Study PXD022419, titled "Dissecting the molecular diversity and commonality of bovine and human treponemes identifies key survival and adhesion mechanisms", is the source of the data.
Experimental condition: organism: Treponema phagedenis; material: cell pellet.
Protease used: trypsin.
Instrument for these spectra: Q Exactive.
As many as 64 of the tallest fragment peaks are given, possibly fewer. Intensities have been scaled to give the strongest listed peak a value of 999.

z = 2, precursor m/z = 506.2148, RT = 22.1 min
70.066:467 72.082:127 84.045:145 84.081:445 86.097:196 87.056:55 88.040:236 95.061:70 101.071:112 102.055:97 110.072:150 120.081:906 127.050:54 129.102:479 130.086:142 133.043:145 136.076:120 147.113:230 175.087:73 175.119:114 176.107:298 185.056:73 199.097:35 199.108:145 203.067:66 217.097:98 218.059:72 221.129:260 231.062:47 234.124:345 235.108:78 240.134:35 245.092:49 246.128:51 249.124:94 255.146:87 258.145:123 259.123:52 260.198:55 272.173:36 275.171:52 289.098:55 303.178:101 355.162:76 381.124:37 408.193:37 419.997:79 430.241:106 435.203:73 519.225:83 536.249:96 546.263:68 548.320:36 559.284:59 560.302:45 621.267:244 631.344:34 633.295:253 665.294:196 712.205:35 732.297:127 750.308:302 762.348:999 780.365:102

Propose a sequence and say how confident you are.
NFEDAC(cam)QK 99%

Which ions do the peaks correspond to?
84.05: immonium E-H2O | 84.08: immonium K-NH3 | 87.06: a1 | 88.04: immonium D | 101.07: immonium Q | 102.06: immonium E | 120.08: immonium F | 129.10: y1-H2O | 130.09: y1-NH3 | 133.04: immonium C(cam) | 147.11: y1 | 234.12: a2 | 245.09: b2-NH3 | 258.15: y2-NH3 | 275.17: y2 | 435.20: y3 | 621.27: y5 | 732.30: y6-H2O | 750.31: y6

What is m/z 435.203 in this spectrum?
That peak, m/z 435.203, is y3: the last 3 residues (CQK), charge 1+.

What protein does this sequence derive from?
Aldehyde-alcohol dehydrogenase (adhE, A0A0B7H3C5, Treponema phagedenis), residues 348 to 355.

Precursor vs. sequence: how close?
The calculated m/z comes out at 506.2136, for an error of +2.3 ppm.

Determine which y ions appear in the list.
y1, y2, y3, y5 and y6.